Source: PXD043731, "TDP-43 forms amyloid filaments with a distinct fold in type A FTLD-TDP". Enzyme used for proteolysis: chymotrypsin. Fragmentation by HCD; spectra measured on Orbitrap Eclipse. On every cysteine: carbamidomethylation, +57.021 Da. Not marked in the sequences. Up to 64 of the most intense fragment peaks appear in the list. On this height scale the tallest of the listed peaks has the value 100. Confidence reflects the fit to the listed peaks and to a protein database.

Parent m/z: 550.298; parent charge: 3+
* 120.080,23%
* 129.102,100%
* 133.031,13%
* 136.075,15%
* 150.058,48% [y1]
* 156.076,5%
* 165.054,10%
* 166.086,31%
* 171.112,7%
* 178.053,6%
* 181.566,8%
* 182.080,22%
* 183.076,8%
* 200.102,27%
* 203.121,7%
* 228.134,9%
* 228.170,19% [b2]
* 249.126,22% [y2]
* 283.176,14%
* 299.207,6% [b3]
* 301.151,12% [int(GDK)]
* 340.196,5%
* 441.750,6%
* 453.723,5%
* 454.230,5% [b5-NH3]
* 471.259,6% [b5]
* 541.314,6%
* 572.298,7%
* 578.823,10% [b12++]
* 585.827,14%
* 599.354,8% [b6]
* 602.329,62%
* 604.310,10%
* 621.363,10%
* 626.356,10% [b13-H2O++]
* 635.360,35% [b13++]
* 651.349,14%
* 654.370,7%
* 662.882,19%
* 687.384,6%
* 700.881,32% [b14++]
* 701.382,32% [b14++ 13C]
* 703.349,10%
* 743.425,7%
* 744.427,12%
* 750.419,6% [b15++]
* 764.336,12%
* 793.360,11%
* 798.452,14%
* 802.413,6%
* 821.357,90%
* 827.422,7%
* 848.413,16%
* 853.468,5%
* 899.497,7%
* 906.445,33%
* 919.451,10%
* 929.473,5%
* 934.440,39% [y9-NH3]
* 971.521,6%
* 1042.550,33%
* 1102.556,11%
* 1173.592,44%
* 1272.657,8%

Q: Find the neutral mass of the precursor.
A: 1647.872 Da [(m/z − 1.00728) × 3].

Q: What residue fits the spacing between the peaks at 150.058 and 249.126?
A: The gap is 99.068, which matches valine (V), residue mass 99.068.

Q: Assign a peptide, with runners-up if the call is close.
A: VKAGDKVKAGDSLMVM (0.99)

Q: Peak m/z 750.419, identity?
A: The ion observed at m/z 750.419 is b15++. It represents the first 15 residues (VKAGDKVKAGDSLMV), charge 2+.

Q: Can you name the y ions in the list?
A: y1 and y2.

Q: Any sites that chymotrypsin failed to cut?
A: 1 altogether: after L13.

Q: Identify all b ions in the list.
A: b2, b3, b5, b6, b12, b13, b14 and b15.